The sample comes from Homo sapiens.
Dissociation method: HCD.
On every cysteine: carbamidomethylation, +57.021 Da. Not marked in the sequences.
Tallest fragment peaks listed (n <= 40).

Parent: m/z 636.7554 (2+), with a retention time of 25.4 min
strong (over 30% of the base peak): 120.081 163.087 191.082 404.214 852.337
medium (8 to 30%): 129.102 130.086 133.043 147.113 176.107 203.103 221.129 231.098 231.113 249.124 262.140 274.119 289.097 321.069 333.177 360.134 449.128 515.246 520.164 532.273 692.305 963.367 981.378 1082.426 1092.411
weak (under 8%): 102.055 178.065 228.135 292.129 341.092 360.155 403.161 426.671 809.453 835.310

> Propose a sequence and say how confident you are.
(carb)-FTECCQAADK
Est. probability: 99%

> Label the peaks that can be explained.
147.113 (y1), 262.140 (y2), 333.177 (y3), 404.214 (y4), 532.273 (y5), 692.305 (y6), 852.337 (y7), 426.671 (y7(2+)), 981.378 (y8), 1082.426 (y9), 191.082 (b1), 292.129 (b2), 129.102 (y1-H2O), 130.086 (y1-NH3), 515.246 (y5-NH3), 835.310 (y7-NH3), 963.367 (y8-H2O), 274.119 (b2-H2O), 403.161 (b3-H2O), 163.087 (a1), 203.103 (TE-CO internal), 231.098 (TE internal), 289.097 (CQ internal), 321.069 (CC internal), 360.134 (CQA internal), 449.128 (CCQ internal), 520.164 (CCQA internal), 102.055 (imm E), 120.081 (imm F), 133.043 (imm C(cam))

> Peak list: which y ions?
y1, y2, y3, y4, y5, y6, y7, y8 and y9.

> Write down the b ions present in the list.
b1 and b2.

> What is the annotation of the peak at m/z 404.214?
The identity of the m/z 404.214 peak is y4: the last 4 residues (AADK), charge 1+.